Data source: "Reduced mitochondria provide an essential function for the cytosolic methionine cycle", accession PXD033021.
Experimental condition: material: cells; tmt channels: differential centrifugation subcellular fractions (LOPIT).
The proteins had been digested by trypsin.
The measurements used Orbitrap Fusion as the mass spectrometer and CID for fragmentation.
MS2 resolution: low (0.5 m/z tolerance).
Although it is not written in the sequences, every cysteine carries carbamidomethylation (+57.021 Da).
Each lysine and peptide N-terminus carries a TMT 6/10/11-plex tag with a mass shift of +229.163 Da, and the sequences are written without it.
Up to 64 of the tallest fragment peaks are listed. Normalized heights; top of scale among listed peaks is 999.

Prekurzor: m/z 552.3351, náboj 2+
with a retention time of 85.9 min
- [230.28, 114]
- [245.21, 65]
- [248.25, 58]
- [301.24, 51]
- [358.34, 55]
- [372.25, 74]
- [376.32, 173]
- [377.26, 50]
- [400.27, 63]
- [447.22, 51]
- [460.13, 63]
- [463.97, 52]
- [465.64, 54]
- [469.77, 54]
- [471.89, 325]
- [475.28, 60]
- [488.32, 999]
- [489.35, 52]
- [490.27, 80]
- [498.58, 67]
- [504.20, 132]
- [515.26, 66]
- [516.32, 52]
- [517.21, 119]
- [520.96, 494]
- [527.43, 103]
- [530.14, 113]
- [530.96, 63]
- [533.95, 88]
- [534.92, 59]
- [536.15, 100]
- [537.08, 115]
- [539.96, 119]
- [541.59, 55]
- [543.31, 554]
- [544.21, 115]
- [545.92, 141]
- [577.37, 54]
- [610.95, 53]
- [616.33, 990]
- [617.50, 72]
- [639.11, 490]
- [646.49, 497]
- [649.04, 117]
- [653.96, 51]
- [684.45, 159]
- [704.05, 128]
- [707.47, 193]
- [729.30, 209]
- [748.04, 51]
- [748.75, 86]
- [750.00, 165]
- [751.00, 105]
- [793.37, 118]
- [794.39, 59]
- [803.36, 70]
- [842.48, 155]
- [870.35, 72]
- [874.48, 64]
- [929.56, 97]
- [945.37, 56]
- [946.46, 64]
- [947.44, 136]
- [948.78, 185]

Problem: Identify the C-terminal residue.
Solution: Arginine (R)

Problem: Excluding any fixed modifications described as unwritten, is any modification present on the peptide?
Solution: Negative.

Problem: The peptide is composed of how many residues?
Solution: Peptide length = 8 residues.

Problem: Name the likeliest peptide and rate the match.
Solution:
* GLSEILSR	99%

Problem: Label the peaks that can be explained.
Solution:
488.32: y4
616.33: b4
543.31: prec-H2O++
729.30: b5
842.48: b6
929.56: b7
372.25: a2
617.50: b4 M+1
400.27: b2
489.35: y4 M+1

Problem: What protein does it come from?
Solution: C2 domain-containing protein (PAPYR_5047, A0ABQ8UQL4), residues 405 to 412.

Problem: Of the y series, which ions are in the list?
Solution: y4.